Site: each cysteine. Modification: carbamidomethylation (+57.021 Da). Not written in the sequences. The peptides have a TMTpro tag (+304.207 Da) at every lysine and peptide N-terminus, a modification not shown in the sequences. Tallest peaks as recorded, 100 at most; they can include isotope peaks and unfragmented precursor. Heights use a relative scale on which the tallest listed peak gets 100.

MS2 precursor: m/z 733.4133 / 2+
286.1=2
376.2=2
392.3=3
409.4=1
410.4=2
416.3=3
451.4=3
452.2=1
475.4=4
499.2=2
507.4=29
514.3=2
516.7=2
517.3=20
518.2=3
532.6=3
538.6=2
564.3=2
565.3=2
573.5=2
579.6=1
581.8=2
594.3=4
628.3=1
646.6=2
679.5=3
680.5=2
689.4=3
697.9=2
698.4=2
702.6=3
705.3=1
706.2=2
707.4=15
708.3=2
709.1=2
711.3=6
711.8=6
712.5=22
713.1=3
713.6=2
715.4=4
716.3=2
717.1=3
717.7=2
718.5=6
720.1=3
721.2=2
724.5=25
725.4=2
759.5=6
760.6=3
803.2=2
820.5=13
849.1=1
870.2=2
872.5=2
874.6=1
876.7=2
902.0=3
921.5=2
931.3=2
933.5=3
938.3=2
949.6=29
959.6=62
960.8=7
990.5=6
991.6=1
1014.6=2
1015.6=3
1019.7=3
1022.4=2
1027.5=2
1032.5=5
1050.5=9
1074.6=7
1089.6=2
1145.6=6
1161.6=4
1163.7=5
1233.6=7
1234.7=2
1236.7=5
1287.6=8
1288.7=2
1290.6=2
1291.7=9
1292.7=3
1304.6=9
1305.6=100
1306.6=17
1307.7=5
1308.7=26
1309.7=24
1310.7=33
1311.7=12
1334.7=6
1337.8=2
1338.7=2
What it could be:
  SDSILETLQR, 99%
Modified residues: only the fixed ones | Formula: C56[13C]7H109N15[15N]2O22 | Bond coverage: 9 of 9 | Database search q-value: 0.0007 | Precursor neutral mass: 1464.812 Da | Cleavage: one end was not made by the enzyme
Ions assigned: y8 (959.6); b2 (507.4); b6 (949.6); prec-H2O²⁺ (724.5); y4 (517.3); b4 (707.4); b5 (820.5); b9 (1291.7); b7 (1050.5); y9 (1074.6); y8 13C (960.8); y6 (759.5); b8-H2O (1145.6); b7-H2O (1032.5); b8 (1163.7); b3 (594.3); b1 (392.3); b4-H2O (689.4); y3 (416.3); a4 (679.5); b9 13C (1292.7); y6 13C (760.6); y4 13C (518.2); y7 (872.5); b4 13C (708.3)

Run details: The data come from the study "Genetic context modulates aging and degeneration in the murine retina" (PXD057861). Taxonomy: Mus musculus. Conditions of this sample: material: retina; mixed conditions: nine mouse strains at 4, 12 and 18 months, both sexes, plus pooled carrier channel. Digestion enzyme: trypsin. Precursors were fragmented using CID; instrument: Orbitrap Eclipse. Expect fragment mass errors of up to 0.5 m/z.